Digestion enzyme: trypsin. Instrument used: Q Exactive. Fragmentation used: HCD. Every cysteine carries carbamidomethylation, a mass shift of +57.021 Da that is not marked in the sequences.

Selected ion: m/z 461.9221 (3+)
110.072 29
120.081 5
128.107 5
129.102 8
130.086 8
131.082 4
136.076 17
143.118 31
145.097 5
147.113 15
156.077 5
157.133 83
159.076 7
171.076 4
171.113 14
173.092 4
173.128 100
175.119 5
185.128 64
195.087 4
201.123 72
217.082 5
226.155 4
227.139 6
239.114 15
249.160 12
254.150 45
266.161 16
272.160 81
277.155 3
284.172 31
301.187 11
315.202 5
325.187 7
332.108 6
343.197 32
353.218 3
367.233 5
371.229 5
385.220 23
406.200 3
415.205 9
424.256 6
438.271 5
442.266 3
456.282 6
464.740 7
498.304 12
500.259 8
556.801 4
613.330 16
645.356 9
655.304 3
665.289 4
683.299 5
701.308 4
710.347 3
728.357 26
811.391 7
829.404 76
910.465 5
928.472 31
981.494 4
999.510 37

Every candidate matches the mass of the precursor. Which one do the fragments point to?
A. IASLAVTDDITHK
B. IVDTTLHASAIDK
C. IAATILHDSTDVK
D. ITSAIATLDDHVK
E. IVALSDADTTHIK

(A)
Matched b and y ions: 16 for A, 1 for B, 2 for C, 1 for D and 2 for E.

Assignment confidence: 99%
Marked peaks: 110.072 is immonium H, 129.102 is y(1)-18, 130.086 is y(1)-17, 131.082 is internal-AS-28, 143.118 is internal-AV-28, 147.113 is y(1), 157.133 is a(2), 159.076 is internal-AS, 171.113 is internal-AV, 173.128 is internal-SL-28, 185.128 is b(2), 201.123 is internal-SL, 217.082 is internal-TD, 239.114 is internal-TH, 254.150 is b(3)-18, 266.161 is y(2)-18, 272.160 is b(3), 284.172 is y(2), 332.108 is internal-TDD, 343.197 is internal-ASLA, 367.233 is b(4)-18, 371.229 is internal-SLAV, 385.220 is y(3), 406.200 is y(7)-18^2, 415.205 is y(7)^2, 438.271 is b(5)-18, 456.282 is b(5), 464.740 is y(8)^2, 498.304 is y(4), 500.259 is y(9)^2, 556.801 is y(10)^2, 613.330 is y(5), 710.347 is y(6)-18, 728.357 is y(6), 811.391 is y(7)-18, 829.404 is y(7), 910.465 is y(8)-18, 928.472 is y(8), 981.494 is y(9)-18, 999.510 is y(9)